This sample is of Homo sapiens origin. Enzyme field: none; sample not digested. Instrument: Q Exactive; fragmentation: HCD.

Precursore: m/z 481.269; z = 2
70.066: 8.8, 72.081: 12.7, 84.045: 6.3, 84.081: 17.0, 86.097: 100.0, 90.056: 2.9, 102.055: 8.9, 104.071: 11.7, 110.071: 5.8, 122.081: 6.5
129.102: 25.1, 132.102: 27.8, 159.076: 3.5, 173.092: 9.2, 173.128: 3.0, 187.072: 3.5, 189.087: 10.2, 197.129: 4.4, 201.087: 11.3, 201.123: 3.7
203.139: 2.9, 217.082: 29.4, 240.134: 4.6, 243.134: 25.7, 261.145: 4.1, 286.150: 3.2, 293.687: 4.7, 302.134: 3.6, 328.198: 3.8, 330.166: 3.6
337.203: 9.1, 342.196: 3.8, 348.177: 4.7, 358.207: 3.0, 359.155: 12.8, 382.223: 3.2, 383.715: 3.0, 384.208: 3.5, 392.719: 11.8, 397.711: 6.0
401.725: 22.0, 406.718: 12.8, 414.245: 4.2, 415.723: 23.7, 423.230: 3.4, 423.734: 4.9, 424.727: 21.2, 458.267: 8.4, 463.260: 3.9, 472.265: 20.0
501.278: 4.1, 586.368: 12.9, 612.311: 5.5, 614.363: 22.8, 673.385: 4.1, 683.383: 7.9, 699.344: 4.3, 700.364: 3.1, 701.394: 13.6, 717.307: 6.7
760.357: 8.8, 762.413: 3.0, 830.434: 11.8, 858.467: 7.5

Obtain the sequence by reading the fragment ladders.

Charge 2+ and m/z 481.269 put the neutral mass of the precursor at 960.523 Da.

y ions, from the C-terminus, starting at water plus a proton (19.018):
y1 132.102: +113.084 = L/I
y2 261.145: +129.043 = E
y3 348.177: +87.032 = S
Step from the final y ion to the whole peptide (MH+): 613.35 = a gap of unknown composition

b series, N-terminal residue first, counted from a proton (1.007):
b2 286.150: +285.143 = maybe E + R, or V + W; order not shown
b3 414.245: +128.095 = K
b4 501.278: +87.033 = S
b5 614.363: +113.085 = L/I
b6 701.394: +87.031 = S
b7 830.434: +129.040 = E
What is left from the last b ion to MH+ less water: 113.09 = L/I

Together the steps give {285.143}KSLSEL, with each open stretch written as its mass. Each L may be isoleucine.

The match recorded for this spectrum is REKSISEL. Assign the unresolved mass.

285.143: RE, 285.144 by calculation
Peptide mass: 960.524 Da (calculated).

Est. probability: 95%
Peaks accounted for: 132.102 = y1 | 261.145 = y2 | 348.177 = y3 | 286.150 = b2 | 414.245 = b3 | 501.278 = b4 | 614.363 = b5 | 701.394 = b6 | 830.434 = b7 | 415.723 = b7^2 | 243.134 = y2-H2O | 330.166 = y3-H2O | 683.383 = b6-H2O | 342.196 = b6-H2O^2 | 406.718 = b7-H2O^2 | 586.368 = a5 | 472.265 = parent-H2O^2 | 173.128 = internal SI-CO | 189.087 = internal SE-CO | 201.123 = internal SI | 217.082 = internal SE | 84.045 = Imm-E-H2O | 84.081 = Imm-K-NH3 | 86.097 = Imm-L/I | 102.055 = Imm-E